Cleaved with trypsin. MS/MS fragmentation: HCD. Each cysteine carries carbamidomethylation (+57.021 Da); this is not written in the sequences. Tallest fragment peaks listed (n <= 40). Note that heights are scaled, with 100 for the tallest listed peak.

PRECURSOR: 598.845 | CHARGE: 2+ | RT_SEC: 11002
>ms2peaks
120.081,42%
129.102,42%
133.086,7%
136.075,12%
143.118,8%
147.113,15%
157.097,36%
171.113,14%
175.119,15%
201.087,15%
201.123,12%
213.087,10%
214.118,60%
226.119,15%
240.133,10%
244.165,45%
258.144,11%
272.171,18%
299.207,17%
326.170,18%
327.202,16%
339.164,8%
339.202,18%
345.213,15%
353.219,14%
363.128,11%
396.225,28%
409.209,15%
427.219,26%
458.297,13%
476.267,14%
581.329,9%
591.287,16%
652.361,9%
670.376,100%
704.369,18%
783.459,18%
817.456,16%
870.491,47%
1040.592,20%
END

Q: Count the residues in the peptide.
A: 11 residues long.

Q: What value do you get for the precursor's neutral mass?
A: Multiplying (m/z − 1.00728) by 2 gives a neutral mass of 1195.675 Da.

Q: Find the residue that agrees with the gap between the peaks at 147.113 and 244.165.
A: The gap equals 97.052 and corresponds to proline (P), which has a residue mass of 97.053.

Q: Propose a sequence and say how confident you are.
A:
#1 (carb)-LGLSIPDLTPK (near certain)

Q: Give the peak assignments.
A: 129.102: a1, 143.118: int(GL-CO), 147.113: y1, 157.097: b1, 171.113: int(GL), 201.123: int(LS), 213.087: int(PD), 214.118: b2, 240.133: int(GLS-H2O), 244.165: y2, 258.144: int(GLS), 299.207: a3, 326.170: int(IPD), 327.202: b3, 345.213: y3, 396.225: b4-H2O, 427.219: int(PDLT), 458.297: y4, 652.361: y6-H2O, 670.376: y6, 783.459: y7, 870.491: y8, 1040.592: y10

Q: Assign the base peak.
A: The signal at m/z 670.376 corresponds to y6, namely the last 6 residues (PDLTPK), charge 1+.

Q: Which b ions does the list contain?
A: b1, b2 and b3.